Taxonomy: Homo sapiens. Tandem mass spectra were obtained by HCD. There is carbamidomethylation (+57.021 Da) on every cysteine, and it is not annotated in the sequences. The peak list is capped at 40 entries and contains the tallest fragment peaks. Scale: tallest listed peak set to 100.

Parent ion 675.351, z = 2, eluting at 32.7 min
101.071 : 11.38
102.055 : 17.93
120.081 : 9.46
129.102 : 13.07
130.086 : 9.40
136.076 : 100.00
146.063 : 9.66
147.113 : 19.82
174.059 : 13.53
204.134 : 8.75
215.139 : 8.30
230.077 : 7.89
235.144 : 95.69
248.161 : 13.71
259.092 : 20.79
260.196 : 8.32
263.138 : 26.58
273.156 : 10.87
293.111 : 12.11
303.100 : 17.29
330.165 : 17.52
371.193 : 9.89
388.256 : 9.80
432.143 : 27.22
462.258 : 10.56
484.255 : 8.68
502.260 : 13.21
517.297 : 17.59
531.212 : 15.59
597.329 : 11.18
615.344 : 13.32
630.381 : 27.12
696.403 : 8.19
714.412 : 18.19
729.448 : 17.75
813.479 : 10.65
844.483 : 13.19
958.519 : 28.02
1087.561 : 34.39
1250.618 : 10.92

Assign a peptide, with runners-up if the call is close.
  VYENDVLEQLK [99%]

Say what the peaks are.
Imm-Y: 136.076
a2: 235.144
y9: 1087.561
y8: 958.519
y5: 630.381
b2: 263.138
y1: 147.113
Imm-E: 102.055
y6: 729.448
y4: 517.297
y7: 844.483
y1-H2O: 129.102
internal YE: 293.111
Imm-Q: 101.071
y10: 1250.618
internal LEQ: 371.193
y3: 388.256
y1-NH3: 130.086
y2: 260.196
internal ND: 230.077

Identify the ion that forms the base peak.
That peak, m/z 136.076, is Imm-Y: the immonium ion of tyrosine.